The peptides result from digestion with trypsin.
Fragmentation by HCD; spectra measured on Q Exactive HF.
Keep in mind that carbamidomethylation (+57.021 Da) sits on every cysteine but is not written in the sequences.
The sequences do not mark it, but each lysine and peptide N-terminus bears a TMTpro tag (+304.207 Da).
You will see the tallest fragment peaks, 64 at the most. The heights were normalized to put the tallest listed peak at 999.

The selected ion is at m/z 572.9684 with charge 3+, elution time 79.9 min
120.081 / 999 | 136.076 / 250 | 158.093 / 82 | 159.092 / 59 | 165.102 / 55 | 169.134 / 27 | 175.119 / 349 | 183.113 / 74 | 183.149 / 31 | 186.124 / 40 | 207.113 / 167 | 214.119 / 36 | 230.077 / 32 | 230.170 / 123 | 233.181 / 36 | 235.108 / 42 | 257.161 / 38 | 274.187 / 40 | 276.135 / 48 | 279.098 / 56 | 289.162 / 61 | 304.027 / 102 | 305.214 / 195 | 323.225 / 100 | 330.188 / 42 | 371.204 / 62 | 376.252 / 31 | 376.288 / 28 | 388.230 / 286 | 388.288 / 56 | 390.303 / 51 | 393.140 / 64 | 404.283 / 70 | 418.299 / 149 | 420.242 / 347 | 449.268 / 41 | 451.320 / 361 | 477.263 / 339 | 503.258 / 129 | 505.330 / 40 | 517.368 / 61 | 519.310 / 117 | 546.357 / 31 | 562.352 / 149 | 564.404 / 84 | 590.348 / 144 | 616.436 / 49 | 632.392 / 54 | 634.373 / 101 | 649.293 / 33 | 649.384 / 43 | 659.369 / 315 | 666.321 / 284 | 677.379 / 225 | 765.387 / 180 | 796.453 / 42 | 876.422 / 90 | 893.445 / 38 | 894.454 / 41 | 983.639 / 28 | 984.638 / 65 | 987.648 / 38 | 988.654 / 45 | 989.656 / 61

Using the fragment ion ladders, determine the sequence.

The precursor has m/z 572.9684 and charge 3+, which gives a neutral mass of 1715.883 Da.

y series from the C-terminal end, starting value H2O + H+ (19.018):
y1 175.119: +156.101 = R
y2 274.187: +99.068 = V
y3 388.230: +114.043 = N
y4 503.258: +115.028 = D
y5 666.321: +163.063 = Y
y6 765.387: +99.066 = V
y7 893.445: +128.058 = Q
Remaining mass between the last y ion and MH+: 823.45 = a gap, not read here

b series, reading in from the N-terminus, initial value a proton (1.007):
b1 420.242: +419.235 = tentatively D, after taking off the terminal +304.21
b2 477.263: +57.021 = G
b3 590.348: +113.085 = L/I
b4 677.379: +87.031 = S

b 677.379 plus y 893.445 differs from the neutral mass plus two protons by 147.07 = F

Partial sequence: [419.235]GLSFQVYDNVR. L is written for L/I.

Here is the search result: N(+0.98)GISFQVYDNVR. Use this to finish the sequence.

The gap of 419.235 is (+304.21)-N(+0.98), calculated 419.234.
Calculated mass 1715.880 Da; observed 1715.883 Da.

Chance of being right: 99%
Peak labels: 120.081 [immonium F], 136.076 [immonium Y], 158.093 [y1-NH3+], 175.119 [y1+], 186.124 [internal NV-CO], 207.113 [internal SF-CO], 214.119 [internal NV], 230.077 [internal DN], 235.108 [internal SF], 257.161 [y2-NH3+], 274.187 [y2+], 276.135 [internal FQ], 279.098 [internal YD], 305.214 [intact tag], 371.204 [y3-NH3+], 388.230 [y3+], 393.140 [internal YDN], 420.242 [b1+], 449.268 [a2+], 477.263 [b2+], 503.258 [y4+], 562.352 [a3+], 590.348 [b3+], 649.293 [y5-NH3+], 649.384 [a4+], 659.369 [b4-H2O+], 666.321 [y5+], 677.379 [b4+], 765.387 [y6+], 876.422 [y7-NH3+], 893.445 [y7+], 894.454 [y7+ iso1]